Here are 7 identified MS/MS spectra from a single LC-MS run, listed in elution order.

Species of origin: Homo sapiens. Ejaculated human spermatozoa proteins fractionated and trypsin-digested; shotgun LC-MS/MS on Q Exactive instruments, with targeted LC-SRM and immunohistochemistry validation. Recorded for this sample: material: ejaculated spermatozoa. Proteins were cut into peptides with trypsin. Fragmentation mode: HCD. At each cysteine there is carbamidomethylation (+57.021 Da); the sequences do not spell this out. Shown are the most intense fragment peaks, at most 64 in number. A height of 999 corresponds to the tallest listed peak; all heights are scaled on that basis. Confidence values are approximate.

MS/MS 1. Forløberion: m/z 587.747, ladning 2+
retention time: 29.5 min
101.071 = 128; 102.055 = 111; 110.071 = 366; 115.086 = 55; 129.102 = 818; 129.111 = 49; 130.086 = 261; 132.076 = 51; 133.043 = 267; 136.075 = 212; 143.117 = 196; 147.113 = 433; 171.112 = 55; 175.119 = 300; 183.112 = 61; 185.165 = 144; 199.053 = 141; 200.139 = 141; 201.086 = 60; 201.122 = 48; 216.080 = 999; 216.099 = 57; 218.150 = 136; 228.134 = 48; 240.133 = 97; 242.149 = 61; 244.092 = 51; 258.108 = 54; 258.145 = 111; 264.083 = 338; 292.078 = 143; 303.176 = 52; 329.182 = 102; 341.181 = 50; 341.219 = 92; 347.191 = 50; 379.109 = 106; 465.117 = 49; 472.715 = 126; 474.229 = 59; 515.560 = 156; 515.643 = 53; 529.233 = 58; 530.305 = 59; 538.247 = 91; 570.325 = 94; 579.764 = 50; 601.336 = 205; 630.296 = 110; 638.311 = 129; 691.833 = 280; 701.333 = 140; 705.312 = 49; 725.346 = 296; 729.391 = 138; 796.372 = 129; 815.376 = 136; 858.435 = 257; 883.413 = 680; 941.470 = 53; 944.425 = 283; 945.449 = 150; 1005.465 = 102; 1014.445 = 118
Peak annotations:
- 147.11: y1+ +K
- 218.15: y2+ +A
- 347.19: y3+ +E
- 638.31: y5+ +YQ
- 725.35: y6+ +S
- 796.37: y7+ +A
- 883.41: y8+ +S
- 1014.45: y9+ +M
- 292.08: b2+ +CM
- 379.11: b3+ +S
- 129.10: y1-H2O+
- 130.09: y1-NH3+
- 200.14: y2-H2O+
- 201.12: y2-NH3+
- 329.18: y3-H2O+
- 133.04: a1+
- 264.08: a2+
- 101.07: imm Q
- 102.06: imm E
- 136.08: imm Y
Leading candidate: CMSASYQEAK [99%]
Precursor neutral mass: 1173.479 Da

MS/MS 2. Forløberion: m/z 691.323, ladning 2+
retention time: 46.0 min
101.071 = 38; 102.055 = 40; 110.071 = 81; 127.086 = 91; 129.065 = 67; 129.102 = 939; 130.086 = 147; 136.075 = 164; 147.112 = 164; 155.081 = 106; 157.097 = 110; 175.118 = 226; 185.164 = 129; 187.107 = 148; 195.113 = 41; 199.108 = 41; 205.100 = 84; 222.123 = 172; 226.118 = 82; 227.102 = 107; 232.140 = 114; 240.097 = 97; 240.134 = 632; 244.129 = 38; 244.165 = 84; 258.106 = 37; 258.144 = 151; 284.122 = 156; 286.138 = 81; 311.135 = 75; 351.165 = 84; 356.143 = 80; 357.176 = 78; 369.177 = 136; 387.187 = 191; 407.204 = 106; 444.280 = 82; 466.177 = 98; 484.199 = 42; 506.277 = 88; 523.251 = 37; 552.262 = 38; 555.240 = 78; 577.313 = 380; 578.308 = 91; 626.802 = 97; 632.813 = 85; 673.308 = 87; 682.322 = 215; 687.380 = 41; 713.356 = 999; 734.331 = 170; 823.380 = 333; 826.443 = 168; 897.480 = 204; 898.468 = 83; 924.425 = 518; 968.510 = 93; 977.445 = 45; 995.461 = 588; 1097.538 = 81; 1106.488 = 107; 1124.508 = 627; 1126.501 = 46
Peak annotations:
- 175.12: y1+ +R
- 407.20: y3+ +MT
- 506.28: y4+ +V
- 577.31: y5+ +A
- 823.38: y7+ +MD
- 924.43: y8+ +T
- 995.46: y9+ +A
- 1124.51: y10+ +E
- 626.80: y11++ +K
- 258.14: b2+ +EK
- 387.19: b3+ +E
- 1106.49: b10+
- 977.45: y9-H2O+
- 240.13: b2-H2O+
- 369.18: b3-H2O+
- 102.06: a1+
- 682.32: prec-H2O++
- 286.14: DAV internal
Leading candidate: EKEATMDAVMTR [99%]
Precursor neutral mass: 1380.631 Da

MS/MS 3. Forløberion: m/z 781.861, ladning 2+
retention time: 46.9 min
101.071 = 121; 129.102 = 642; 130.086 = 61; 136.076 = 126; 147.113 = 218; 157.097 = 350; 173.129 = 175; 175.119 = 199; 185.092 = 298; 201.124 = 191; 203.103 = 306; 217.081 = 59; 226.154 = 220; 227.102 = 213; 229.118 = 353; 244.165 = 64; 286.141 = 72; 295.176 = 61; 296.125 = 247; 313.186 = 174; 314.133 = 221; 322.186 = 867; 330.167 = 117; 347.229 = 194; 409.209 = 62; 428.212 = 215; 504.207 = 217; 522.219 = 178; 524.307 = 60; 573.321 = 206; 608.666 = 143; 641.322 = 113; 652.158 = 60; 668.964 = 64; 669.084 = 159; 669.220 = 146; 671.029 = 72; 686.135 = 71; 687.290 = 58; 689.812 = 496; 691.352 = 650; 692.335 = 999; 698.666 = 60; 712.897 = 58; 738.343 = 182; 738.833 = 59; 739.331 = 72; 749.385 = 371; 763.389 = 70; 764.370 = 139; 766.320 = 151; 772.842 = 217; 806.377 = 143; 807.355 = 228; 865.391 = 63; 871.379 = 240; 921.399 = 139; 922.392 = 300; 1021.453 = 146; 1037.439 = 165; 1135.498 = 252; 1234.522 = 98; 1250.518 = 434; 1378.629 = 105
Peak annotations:
- 175.12: y1+ +R
- 322.19: y2+ +F
- 692.34: y6+
- 807.36: y7+ +D
- 922.39: y8+ +D
- 1021.45: y9+ +V
- 1135.50: y10+ +N
- 1250.52: y11+ +D
- 1378.63: y12+ +K
- 689.81: y12++
- 738.34: y13++ +P
- 185.09: b2+ +SP
- 313.19: b3+ +K
- 428.21: b4+ +D
- 641.32: b6+ +NV
- 871.38: b8+ +DD
- 295.18: b3-H2O+
- 739.33: b7-NH3+
- 157.10: a2+
- 772.84: prec-H2O++
- 226.15: PK internal
- 296.13: DPT-H2O internal
- 314.13: DPT internal
Leading candidate: SPKDNVDDPTGN[+0.9840]FR [99%]
Precursor neutral mass: 1561.707 Da

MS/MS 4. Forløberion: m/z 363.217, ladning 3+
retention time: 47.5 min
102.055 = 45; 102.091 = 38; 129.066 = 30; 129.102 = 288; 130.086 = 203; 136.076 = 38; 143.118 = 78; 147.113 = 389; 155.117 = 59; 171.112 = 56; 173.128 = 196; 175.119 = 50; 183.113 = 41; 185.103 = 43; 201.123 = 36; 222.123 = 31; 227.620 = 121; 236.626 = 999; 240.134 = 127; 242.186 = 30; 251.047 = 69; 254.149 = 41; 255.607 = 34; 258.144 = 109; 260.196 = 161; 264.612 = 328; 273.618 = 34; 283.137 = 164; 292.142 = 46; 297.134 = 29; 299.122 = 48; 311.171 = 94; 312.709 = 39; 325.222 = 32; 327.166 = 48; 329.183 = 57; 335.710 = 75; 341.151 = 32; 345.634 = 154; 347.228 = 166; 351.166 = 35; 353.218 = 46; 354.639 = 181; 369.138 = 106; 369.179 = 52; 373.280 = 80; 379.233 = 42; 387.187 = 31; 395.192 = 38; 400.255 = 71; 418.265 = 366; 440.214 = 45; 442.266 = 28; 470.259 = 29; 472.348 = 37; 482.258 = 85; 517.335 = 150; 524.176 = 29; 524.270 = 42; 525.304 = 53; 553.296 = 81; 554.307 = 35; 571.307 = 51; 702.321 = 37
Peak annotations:
- 147.11: y1+ +K
- 260.20: y2+ +I
- 347.23: y3+ +S
- 418.27: y4+ +A
- 517.34: y5+ +V
- 258.14: b2+ +EK
- 387.19: b3+ +E
- 571.31: b5+ +LA
- 129.10: y1-H2O+
- 130.09: y1-NH3+
- 242.19: y2-H2O+
- 400.26: y4-H2O+
- 201.12: y4-NH3++
- 240.13: b2-H2O+
- 369.18: b3-H2O+
- 482.26: b4-H2O+
- 553.30: b5-H2O+
- 102.06: a1+
- 329.18: AVAS internal
- 442.27: KELA internal
Leading candidate: EKELAVASIK [99%]
Precursor neutral mass: 1086.629 Da

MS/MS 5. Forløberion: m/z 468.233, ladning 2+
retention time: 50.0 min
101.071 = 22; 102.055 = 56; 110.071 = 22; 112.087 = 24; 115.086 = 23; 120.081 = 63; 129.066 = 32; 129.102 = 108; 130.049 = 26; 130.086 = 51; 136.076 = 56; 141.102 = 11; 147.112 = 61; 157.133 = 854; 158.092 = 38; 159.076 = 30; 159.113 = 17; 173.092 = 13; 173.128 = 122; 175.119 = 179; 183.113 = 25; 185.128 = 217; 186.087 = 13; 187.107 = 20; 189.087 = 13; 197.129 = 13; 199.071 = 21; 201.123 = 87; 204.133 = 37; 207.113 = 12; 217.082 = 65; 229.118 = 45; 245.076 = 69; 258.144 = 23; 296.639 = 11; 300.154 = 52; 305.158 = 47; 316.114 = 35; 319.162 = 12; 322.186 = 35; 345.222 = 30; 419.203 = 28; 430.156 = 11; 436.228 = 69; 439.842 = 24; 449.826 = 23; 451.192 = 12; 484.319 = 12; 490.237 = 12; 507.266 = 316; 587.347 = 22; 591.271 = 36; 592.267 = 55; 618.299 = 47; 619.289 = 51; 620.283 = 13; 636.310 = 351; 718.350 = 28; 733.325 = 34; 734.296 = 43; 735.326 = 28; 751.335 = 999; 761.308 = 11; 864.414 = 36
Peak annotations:
- 175.12: y1+ +R
- 322.19: y2+ +F
- 436.23: y3+ +N
- 507.27: y4+ +A
- 636.31: y5+ +E
- 751.34: y6+ +D
- 864.41: y7+ +L
- 185.13: b2+ +AL
- 300.15: b3+ +D
- 158.09: y1-NH3+
- 305.16: y2-NH3+
- 419.20: y3-NH3+
- 490.24: y4-NH3+
- 618.30: y5-H2O+
- 733.33: y6-H2O+
- 157.13: a2+
- 186.09: AN internal
- 201.12: LD-CO internal
- 217.08: DE-CO internal
- 229.12: LD internal
- 245.08: DE internal
- 316.11: DEA internal
- 430.16: DEAN internal
- 102.06: imm E
- 112.09: imm R-NH3
- 120.08: imm F
Leading candidate: ALDEANFR [99%]
Precursor neutral mass: 934.451 Da

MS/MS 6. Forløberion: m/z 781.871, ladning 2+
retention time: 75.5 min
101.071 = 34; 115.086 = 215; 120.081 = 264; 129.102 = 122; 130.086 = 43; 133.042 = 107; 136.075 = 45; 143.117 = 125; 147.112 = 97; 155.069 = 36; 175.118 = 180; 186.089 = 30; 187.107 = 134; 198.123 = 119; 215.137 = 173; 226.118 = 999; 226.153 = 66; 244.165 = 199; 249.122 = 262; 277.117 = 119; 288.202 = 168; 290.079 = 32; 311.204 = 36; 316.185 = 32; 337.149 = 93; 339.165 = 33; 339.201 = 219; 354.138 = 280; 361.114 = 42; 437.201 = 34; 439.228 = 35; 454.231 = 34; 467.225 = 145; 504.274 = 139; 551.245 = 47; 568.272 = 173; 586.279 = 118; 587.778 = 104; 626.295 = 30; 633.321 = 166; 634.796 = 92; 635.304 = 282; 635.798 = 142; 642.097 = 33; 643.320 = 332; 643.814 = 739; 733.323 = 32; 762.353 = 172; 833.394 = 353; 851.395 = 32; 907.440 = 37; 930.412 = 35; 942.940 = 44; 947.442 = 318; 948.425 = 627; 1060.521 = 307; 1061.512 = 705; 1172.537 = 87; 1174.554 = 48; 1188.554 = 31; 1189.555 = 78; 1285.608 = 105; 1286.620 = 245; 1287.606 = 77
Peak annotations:
- 175.12: y1+ +R
- 288.20: y2+ +I
- 504.27: y4+ +SE
- 633.32: y5+ +E
- 762.35: y6+ +E
- 833.39: y7+ +A
- 948.43: y8+ +N[+0.9840]
- 1061.51: y9+ +I
- 1189.56: y10+ +Q
- 1286.62: y11+ +P
- 643.81: y11++
- 277.12: b2+ +FE
- 930.41: b8+
- 1172.54: y10-NH3+
- 586.28: y10-H2O++
- 635.30: y11-NH3++
- 249.12: a2+
- 198.12: PQ-CO internal
- 226.12: PQ internal
- 339.20: PQI internal
- 454.23: PQIN[+0.9840] internal
- 101.07: imm Q
- 120.08: imm F
Leading candidate: FEPQIN[+0.9840]AEESEIR [98%]
Precursor neutral mass: 1561.727 Da

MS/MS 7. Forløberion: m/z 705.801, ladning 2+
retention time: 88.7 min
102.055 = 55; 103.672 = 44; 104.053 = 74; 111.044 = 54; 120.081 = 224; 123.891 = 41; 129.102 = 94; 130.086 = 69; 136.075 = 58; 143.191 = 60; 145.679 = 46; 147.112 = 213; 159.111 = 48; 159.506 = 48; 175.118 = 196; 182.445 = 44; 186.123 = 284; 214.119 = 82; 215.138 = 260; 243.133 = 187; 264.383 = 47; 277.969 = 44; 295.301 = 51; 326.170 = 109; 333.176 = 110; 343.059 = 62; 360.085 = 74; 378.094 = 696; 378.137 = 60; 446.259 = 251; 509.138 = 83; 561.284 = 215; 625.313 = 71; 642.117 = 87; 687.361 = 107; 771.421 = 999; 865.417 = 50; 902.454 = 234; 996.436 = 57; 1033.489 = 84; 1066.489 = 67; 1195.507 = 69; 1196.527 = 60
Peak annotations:
- 147.11: y1+ +K
- 333.18: y3+ +GE
- 446.26: y4+ +L
- 561.28: y5+ +D
- 771.42: y7+ +PI
- 902.45: y8+ +M
- 1033.49: y9+ +M
- 378.09: b3+ +DDM[+15.9949]
- 509.14: b4+ +M
- 129.10: y1-H2O+
- 130.09: y1-NH3+
- 360.09: b3-H2O+
- 326.17: PID internal
- 625.31: PIDLGE internal
- 102.06: imm E
- 104.05: imm M
Leading candidate: DDM[+15.9949]MMPIDLGEK [99%]
Precursor neutral mass: 1409.587 Da